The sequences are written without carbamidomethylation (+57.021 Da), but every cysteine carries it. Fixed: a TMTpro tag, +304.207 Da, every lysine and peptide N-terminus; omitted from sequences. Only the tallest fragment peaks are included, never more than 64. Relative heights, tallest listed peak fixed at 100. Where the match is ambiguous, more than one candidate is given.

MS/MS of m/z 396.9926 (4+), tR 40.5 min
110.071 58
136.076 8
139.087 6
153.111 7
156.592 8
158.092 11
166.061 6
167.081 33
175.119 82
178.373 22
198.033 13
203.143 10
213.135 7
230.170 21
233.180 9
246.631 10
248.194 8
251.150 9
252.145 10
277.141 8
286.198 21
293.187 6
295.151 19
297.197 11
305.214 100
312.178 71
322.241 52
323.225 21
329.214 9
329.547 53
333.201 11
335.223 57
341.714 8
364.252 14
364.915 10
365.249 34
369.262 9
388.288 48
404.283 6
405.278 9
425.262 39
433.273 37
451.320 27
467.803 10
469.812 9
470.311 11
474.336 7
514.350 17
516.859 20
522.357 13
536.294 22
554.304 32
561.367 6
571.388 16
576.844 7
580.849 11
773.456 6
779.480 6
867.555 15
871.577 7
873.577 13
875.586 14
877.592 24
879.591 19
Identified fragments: 110.071 [Imm-H], 156.592 [y_2++], 158.092 [y_1-NH3], 175.119 [y_1], 213.135 [y_3++], 295.151 [y_2-NH3], 305.214 [whole tag], 312.178 [y_2], 405.278 [a_1], 425.262 [y_3], 433.273 [b_1], 467.803 [b_3++], 536.294 [y_4-H2O], 554.304 [y_4], 576.844 [y_7++], 580.849 [b_5++]
Proposed peptides: {"QKS[-18.0106]PEIHR": "90%"}
Modified residues: dehydration on S3 | Mass error: +1.3 ppm | Explained intensity: 40% | Protein: Bcl-2-associated transcription factor 1 (Bclaf1, Q8K019) | Organism: Mus musculus | Measured neutral mass: 1583.941 Da

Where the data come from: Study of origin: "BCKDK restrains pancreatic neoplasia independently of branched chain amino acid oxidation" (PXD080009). The sample under study is from Mus musculus. Sample details: material: pancreas tissue; extract: phosphopeptide enrichment (Fe-NTA). Digestion was done with trypsin. Run on Orbitrap Fusion Lumos, fragmented with HCD.